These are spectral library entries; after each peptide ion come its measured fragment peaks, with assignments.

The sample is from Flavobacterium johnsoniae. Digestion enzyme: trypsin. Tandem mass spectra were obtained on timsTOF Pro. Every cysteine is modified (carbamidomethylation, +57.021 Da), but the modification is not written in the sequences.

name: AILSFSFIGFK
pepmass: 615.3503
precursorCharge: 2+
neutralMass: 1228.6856
peaks:
  298.211: 61  # b_3
  340.225: 78
  342.202: 37
  351.202: 421  # y_3
  357.251: 160
  361.185: 57
  361.218: 79
  367.232: 81  # b_4-H2O
  423.265: 56
  423.621: 29
  424.188: 71
  435.227: 67  # int(LSFS)
  464.287: 284  # y_4
  466.290: 63
  469.204: 79  # int(SFSF)
  486.232: 63
  489.274: 53
  502.299: 46
  503.289: 63
  537.280: 93
  546.766: 16
  552.277: 225
  555.300: 14
  564.262: 82
  564.284: 41
  568.252: 61
  570.826: 22  # y_10-H2O²⁺
  591.311: 104
  598.267: 55
  603.857: 115
  611.353: 233  # y_5
  622.648: 98
  624.668: 88
  673.347: 52
  675.761: 61
  698.380: 467  # y_6
  703.849: 38
  753.386: 26
  758.371: 48
  769.373: 51
  790.440: 63
  806.328: 61
  831.358: 53
  845.455: 309  # y_7
  847.023: 14
  853.455: 69
  861.398: 21
  863.975: 83
  864.454: 35
  876.395: 24
  882.477: 41
  916.484: 56
  932.347: 19
  932.490: 1000  # y_8
  942.480: 67
  1005.466: 42
  1018.513: 60
  1044.505: 69
  1045.542: 158
  1045.575: 609  # y_9
  1049.265: 30
Certainty: 99%